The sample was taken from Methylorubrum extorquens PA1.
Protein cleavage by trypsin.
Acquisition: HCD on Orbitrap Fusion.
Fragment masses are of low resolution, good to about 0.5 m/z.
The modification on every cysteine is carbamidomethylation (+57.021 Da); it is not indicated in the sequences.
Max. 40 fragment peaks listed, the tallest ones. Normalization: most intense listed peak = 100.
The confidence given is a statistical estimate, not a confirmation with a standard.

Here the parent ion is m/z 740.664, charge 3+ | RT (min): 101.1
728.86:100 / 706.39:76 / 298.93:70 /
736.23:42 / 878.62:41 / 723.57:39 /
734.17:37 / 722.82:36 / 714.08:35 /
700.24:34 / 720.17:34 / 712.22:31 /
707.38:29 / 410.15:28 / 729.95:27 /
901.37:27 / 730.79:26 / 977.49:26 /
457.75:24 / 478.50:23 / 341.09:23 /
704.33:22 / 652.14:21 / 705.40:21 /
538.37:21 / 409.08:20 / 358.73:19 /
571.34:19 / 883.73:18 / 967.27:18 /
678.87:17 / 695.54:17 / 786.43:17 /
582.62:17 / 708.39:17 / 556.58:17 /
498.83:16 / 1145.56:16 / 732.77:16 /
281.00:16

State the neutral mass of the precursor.
Mass (neutral) 2218.970 Da, computed as (m/z − 1.00728) × 3.

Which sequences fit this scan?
{"SPNIFFGDVVNEDDDFFDK": "near certain, 99%"}

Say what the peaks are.
y3+ at 409.08, b6+ at 706.39, b6+ 13C at 707.38, y6+ at 786.43, y7+ at 901.37, b9+ at 977.49

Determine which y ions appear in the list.
y3, y6 and y7.

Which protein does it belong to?
Aldehyde dehydrogenase (aldA, A0A1S1P1Q5), residues 268 to 286.

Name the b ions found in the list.
b6 and b9.